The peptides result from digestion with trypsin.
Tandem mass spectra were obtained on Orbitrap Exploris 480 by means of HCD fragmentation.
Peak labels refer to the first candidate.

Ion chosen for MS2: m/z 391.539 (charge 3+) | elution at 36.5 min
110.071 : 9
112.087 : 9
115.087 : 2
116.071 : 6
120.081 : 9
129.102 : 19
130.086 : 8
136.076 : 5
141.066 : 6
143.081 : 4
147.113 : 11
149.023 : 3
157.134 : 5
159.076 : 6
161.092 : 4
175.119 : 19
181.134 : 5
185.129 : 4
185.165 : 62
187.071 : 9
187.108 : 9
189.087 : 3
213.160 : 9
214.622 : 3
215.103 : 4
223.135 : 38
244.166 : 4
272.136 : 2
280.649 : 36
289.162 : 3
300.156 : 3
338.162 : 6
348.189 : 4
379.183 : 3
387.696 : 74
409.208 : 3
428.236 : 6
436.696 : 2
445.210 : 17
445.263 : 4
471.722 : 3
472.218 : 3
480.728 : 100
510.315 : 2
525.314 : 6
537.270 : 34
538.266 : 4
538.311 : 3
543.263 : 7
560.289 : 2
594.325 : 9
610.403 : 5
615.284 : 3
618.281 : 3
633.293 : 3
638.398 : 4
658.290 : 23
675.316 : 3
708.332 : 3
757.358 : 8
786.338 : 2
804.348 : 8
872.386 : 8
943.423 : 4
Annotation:
imm. R-NH3: 112.087
int(IA-CO): 157.134
int(AD-CO): 159.076
y1: 175.119
int(IA): 185.129
a2: 185.165
int(AD): 187.071
int(DV-CO): 187.108
b2: 213.160
y3-NH3²⁺: 214.622
int(DV): 215.103
y3²⁺: 223.135
y4-NH3²⁺: 272.136
y4²⁺: 280.649
int(IAD): 300.156
y5²⁺: 338.162
y6-NH3²⁺: 379.183
y6²⁺: 387.696
y3-NH3: 428.236
y7-NH3²⁺: 436.696
y7²⁺: 445.210
y3: 445.263
y8-H2O²⁺: 471.722
y8-NH3²⁺: 472.218
y8²⁺: 480.728
y9²⁺: 537.270
y4-NH3: 543.263
y4: 560.289
y5-NH3: 658.290
y5: 675.316
y6-NH3: 757.358
y7-NH3: 872.386
y8-NH3: 943.423
Peptide call: VIADVDDNRR [secure]
Elemental formula: C47H81N17O18
Share of listed intensity explained: 76%
Cleavages seen: 8 of 9
Residues whose order the peaks leave open: N8-R9